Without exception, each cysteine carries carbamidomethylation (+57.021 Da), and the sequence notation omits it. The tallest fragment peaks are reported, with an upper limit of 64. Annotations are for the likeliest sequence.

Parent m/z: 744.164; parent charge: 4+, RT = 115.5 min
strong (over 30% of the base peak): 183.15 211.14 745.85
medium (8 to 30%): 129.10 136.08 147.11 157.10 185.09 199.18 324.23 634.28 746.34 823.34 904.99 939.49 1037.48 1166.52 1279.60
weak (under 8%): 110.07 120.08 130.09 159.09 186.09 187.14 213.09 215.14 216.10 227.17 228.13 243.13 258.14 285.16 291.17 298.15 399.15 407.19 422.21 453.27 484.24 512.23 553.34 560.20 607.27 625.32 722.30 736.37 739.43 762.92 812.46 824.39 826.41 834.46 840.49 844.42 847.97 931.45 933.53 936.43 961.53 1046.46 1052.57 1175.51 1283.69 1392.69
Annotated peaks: 129.10 y1-18; 904.99 y17^2; 147.11 y1; 939.49 b8; 1052.57 b9; 762.92 y14^2; 110.07 imm. H; 812.46 y15^2; 159.09 imm. W; 130.09 y1-17; 826.41 b7; 553.34 y5; 961.53 y18^2; 1283.69 y12; 840.49 y8; 847.97 y16^2; 298.15 b2-17
Rank 1: WKPADDLLLINAVLQTNDLTSVHLGVK (high, 90%)
Mods: none
Elemental formula: C135H221N35O40
Cleavages seen: 11 of 26
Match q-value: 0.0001
Neutral mass: 2972.627 Da

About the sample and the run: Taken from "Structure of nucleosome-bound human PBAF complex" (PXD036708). The sample derives from Homo sapiens. Sample conditions: strain: Expi293F; material: purified recombinant PBAF complex bound to acetylated nucleosome; treatment: DSS cross-linking with ADP-BeF3. Protein digestion was performed with trypsin. Acquisition: HCD on Q Exactive.